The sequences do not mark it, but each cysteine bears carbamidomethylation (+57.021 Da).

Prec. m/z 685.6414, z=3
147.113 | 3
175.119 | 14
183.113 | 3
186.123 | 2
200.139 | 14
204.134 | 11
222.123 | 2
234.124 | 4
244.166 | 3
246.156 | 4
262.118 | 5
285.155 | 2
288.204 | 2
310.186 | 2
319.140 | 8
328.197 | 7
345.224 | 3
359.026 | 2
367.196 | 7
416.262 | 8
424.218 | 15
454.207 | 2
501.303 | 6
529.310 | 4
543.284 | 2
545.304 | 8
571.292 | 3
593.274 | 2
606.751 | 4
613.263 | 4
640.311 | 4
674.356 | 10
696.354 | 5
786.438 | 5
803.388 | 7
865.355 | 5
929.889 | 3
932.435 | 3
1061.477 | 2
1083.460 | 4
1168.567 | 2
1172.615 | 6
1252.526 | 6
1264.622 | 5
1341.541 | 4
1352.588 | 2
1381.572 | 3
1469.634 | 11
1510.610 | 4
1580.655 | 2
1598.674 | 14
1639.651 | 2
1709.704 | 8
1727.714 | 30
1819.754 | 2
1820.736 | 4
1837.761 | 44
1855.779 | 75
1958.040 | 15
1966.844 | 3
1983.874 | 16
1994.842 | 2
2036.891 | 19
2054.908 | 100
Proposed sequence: AKQEEKEEEEEEEAVAR and a sodium ion in place of a proton (+21.982 Da), position not fixed by the fragments
Est. probability: 90%
Protein: Chromogranin-A (Chga, P26339)
Species: Mus musculus
Neutral mass: 2053.902 Da
Assignments:
y1	175.12
b2-NH3	183.11
b2	200.14
y2	246.16
b3-H2O	310.19
b3	328.20
y3	345.22
y4	416.26
y5	545.30
y10^2+	606.75
y7	803.39
y8	932.44
y9	1061.48
b10	1252.53
y11	1341.54
b11	1381.57
y12	1469.63
b12	1510.61
y13-H2O	1580.66
y13	1598.67
b13	1639.65
y14-H2O	1709.70
y14	1727.71
y15-H2O	1837.76
y15	1855.78
y16-NH3	1966.84
y16	1983.87
prec	2054.91

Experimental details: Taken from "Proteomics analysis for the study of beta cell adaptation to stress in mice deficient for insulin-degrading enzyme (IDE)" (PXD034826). Organism of origin: Mus musculus. Sample conditions: strain: NOD; material: pancreatic islets. Peptides were generated by digestion with trypsin. The spectra were recorded on timsTOF. Where isotope peaks gave a fragment's charge, it was converted to its singly charged m/z.